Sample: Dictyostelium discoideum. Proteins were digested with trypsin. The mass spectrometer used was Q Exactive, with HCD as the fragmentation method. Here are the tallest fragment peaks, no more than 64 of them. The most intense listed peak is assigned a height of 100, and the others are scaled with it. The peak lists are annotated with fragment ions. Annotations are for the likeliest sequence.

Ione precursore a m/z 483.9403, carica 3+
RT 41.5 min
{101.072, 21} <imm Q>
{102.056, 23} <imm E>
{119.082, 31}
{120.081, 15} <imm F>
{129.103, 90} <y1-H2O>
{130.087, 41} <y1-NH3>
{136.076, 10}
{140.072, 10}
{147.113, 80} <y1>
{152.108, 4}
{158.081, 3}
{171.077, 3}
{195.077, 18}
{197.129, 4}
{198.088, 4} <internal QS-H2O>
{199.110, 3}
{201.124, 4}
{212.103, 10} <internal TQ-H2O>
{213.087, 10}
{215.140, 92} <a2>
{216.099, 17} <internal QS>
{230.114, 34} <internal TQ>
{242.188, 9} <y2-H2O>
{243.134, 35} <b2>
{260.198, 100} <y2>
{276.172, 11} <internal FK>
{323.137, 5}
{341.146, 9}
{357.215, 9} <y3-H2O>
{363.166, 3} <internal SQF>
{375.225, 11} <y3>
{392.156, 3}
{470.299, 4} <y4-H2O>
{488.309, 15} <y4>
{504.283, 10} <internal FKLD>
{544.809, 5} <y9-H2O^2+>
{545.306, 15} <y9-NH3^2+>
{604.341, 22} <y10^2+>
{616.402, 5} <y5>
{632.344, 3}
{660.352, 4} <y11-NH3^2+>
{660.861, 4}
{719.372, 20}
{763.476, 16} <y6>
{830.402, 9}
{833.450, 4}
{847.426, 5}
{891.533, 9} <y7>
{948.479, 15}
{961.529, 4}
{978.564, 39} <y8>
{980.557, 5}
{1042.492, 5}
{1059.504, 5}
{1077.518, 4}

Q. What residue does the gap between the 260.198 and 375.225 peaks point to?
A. Taking the difference yields 115.027, in agreement with aspartate (D), residue mass 115.027.

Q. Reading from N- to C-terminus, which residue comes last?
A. Lysine, symbol K.

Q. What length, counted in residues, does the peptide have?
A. Residues: 12.

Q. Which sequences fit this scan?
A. LETQSQFKLDIK (99%)

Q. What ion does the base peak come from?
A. Assignment for m/z 260.198: y2, i.e. the last 2 residues (IK), charge 1+.